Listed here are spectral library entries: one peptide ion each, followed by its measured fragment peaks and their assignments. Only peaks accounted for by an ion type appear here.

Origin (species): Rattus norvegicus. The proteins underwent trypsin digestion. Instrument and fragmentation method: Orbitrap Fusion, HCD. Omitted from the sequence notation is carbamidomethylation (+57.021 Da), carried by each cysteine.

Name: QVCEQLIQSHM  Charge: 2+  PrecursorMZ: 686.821
110.072, 361 Imm-H; 133.043, 738 Imm-C(cam);
200.139, 962 a_2; 228.135, 302 b_2;
287.118, 456 y_2; 371.139, 494 b_3-NH3;
374.148, 464 y_3; 418.136, 190 internal CEQ;
485.184, 255 y_4-NH3; 500.183, 213 b_4-NH3;
502.208, 452 y_4; 615.287, 540 y_5;
628.233, 220 b_5-NH3; 677.817, 999 p-H2O++;
728.376, 563 y_6; 741.335, 347 b_6-NH3;
839.407, 317 y_7-NH3; 856.434, 302 y_7;
981.475, 164 b_8-H2O; 985.472, 392 y_8;
1145.511, 882 y_9
Conf.: 0.99

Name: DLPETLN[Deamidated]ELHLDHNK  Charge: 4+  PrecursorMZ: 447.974
110.071, 165 Imm-H; 129.102, 105 y_1-H2O;
130.086, 49 y_1-NH3; 147.113, 76 y_1;
187.144, 107 internal TL-CO; 199.107, 182 internal PE-CO;
201.123, 999 a_2; 215.139, 35 internal TL;
217.081, 35 internal N[Deamidated]E-CO; 227.102, 220 internal PE;
229.119, 147 b_2; 244.129, 34 y_2-NH3;
245.077, 75 internal N[Deamidated]E; 251.152, 34 internal LH;
261.156, 86 y_2; 310.140, 113 internal PET-H2O;
326.173, 34 b_3; 328.150, 241 internal PET;
366.176, 31 internal HLD; 382.194, 124 y_6++;
390.947, 60 y_13++++; 391.198, 31 y_13++++ isotope;
398.214, 90 y_3; 438.736, 138 y_7++;
455.211, 28 b_4; 494.255, 53 y_8-H2O++;
495.222, 42 y_4-H2O; 503.259, 122 y_8++;
513.238, 77 y_4; 520.926, 165 y_13+++;
538.255, 38 b_5-H2O; 551.766, 63 y_9-H2O++;
552.262, 88 y_9-NH3++; 556.258, 60 b_5;
560.772, 510 y_9++; 608.304, 70 y_5-H2O;
617.313, 82 y_10++; 626.324, 144 y_5;
667.838, 81 y_11++; 723.343, 90 y_12-H2O++;
732.363, 54 y_12++; 746.367, 25 y_6-NH3;
763.380, 115 y_6; 876.465, 58 y_7;
1120.531, 71 y_9
Conf.: 0.99

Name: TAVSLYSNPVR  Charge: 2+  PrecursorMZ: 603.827
136.076, 84 Imm-Y; 143.118, 21 internal AV-CO;
145.097, 322 a_2; 155.081, 57 b_2-H2O;
159.113, 31 internal VS-CO; 171.113, 17 internal AV;
173.092, 606 b_2; 173.127, 34 internal SL-CO;
175.119, 62 y_1; 187.108, 72 internal VS;
201.123, 31 internal SL; 254.150, 19 b_3-H2O;
258.145, 19 internal AVS; 272.161, 123 b_3;
277.154, 16 internal LY; 282.181, 47 internal VSL-H2O;
300.191, 16 internal VSL; 341.182, 89 b_4-H2O;
354.216, 46 y_3-NH3; 359.192, 65 b_4;
368.192, 16 y_6++; 371.240, 78 y_3;
424.736, 16 y_7++; 454.267, 36 b_5-H2O;
485.283, 68 y_4; 572.315, 309 y_5;
635.344, 15 b_6; 717.369, 14 y_6-H2O;
735.378, 732 y_6; 848.462, 300 y_7;
917.484, 34 y_8-H2O; 918.475, 28 y_8-NH3;
935.494, 999 y_8; 1034.562, 292 y_9
Conf.: 0.99